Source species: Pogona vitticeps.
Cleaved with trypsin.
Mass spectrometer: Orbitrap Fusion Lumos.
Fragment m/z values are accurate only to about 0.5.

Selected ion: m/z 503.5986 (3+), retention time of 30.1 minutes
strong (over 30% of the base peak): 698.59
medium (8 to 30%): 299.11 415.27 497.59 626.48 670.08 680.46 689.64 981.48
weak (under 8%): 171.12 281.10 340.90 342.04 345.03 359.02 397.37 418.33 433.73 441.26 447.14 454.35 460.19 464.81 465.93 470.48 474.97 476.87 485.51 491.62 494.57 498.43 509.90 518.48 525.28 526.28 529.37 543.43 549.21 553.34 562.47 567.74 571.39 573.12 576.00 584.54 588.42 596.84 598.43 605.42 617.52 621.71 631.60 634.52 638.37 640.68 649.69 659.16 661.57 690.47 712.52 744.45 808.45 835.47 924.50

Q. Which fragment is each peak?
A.
415.27: y5
543.43: y6 +Q
680.46: y7 +H
340.90: y7^2
808.45: y8 +K
518.48: y10^2 +NL
576.00: y11^2 +D
626.48: y12^2 +T
670.08: y13^2 +S
698.59: y14^2 +G
171.12: b2 +IG
588.42: b6
525.28: y6-H2O
689.64: y14-H2O^2
497.59: prec-H2O^3

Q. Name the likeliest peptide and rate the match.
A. IGSTDNLKHQPGGGK
Confidence: 99%

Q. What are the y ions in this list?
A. y5, y6, y7, y8, y10, y11, y12, y13 and y14.

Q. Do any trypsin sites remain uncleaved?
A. Cleavage was missed after K8, for a total of 1.

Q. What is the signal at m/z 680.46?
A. That's y7 at m/z 680.46, in other words the last 7 residues (HQPGGGK), charge 1+.